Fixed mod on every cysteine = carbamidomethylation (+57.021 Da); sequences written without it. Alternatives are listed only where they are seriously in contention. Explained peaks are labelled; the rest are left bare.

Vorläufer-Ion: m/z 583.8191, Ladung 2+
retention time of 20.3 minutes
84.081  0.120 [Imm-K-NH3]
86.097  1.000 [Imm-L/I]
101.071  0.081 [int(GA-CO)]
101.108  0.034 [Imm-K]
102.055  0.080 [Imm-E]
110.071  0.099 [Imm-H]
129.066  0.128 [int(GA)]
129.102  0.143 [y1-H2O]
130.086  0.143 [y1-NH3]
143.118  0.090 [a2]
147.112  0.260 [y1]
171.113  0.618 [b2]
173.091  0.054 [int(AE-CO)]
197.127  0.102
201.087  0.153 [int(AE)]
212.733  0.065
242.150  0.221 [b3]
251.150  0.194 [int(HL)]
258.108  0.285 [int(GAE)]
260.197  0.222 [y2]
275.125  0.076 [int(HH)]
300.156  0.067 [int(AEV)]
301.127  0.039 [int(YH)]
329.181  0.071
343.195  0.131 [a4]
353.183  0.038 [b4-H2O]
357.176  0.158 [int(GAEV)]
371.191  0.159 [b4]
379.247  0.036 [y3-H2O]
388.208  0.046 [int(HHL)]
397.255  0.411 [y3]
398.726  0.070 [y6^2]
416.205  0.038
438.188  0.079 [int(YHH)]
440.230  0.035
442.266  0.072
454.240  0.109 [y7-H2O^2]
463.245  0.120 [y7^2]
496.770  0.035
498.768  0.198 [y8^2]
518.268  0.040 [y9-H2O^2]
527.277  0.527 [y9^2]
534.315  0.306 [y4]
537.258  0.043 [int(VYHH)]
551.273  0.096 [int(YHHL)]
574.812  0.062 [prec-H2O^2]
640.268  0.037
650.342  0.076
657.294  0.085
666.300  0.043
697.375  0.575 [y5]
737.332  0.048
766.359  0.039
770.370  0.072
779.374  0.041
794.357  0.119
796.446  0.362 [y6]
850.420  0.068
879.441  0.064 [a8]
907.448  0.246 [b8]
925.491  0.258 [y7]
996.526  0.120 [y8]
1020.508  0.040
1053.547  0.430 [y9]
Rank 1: IGAEVYHHLK
Match probability: 0.99
Molecular formula: C54H83N15O14
Calculated monoisotopic mass: 1165.6244 Da
Explained intensity: 89%
Bonds covered: 9 of 9
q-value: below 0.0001
Protein match: Beta-enolase (Eno3, P21550)
Species: Mus musculus

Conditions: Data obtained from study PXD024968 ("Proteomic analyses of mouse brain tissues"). organism=Mus musculus. Tissue proteins run briefly into an SDS-PAGE gel, single band excised, trypsin digested; label-free shotgun LC-MS/MS on a Q Exactive HF; Mascot search against mouse SwissProt. Protein cleavage by trypsin. Measured on Q Exactive HF (HCD).